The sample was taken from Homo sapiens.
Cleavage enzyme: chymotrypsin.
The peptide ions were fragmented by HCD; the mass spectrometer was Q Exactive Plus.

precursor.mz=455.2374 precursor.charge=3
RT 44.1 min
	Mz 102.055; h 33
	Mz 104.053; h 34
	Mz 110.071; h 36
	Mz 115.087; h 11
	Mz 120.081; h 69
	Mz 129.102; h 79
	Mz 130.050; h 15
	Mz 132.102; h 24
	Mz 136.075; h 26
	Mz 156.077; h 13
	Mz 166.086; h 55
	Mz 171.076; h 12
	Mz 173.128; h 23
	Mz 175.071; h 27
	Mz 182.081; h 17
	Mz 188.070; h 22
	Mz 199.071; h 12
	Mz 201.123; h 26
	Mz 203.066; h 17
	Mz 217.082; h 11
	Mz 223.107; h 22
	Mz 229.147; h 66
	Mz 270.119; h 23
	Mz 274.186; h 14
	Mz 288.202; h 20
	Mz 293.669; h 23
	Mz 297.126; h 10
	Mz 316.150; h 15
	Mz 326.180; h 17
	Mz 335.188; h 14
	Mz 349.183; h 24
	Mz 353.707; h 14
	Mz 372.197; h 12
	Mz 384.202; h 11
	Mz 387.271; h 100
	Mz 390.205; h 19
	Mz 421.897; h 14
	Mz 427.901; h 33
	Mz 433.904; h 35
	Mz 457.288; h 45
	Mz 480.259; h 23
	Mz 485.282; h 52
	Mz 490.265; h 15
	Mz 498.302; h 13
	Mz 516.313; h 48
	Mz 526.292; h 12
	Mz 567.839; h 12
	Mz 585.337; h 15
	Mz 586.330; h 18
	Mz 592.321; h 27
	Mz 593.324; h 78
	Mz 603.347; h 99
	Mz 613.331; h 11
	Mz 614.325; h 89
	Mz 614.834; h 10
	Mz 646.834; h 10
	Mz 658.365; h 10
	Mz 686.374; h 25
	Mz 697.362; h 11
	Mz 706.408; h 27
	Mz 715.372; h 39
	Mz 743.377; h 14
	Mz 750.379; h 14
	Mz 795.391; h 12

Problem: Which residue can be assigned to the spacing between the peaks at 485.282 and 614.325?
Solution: The gap equals 129.043 and corresponds to glutamate (E), which has a residue mass of 129.043.

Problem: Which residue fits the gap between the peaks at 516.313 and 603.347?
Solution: Observed 87.034, residue mass 87.032, matched to serine (S).

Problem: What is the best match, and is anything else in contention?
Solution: ASRGIEM(+15.99)SEVRL
P(correct): 99%

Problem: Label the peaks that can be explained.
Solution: 102.055 is E immonium, 104.053 is M immonium, 132.102 is y1, 288.202 is y2, 316.150 is internal SEV, 372.197 is b4, 387.271 is y3, 433.904 is prec-CH4SO^3, 457.288 is a5, 485.282 is b5, 498.302 is y4-H2O, 516.313 is y4, 585.337 is y5-H2O, 586.330 is a6, 603.347 is y5, 614.325 is b6, 614.834 is y11-CH4SO^2, 646.834 is y11^2, 697.362 is b7-CH4SO, 750.379 is y6

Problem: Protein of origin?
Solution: Dihydrolipoyl dehydrogenase, mitochondrial (DLD, P09622), residues 107 to 118.

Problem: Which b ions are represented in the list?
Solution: b4, b5 and b6.

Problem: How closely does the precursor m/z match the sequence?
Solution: Theoretical m/z 455.2381; mass error -1.6 ppm.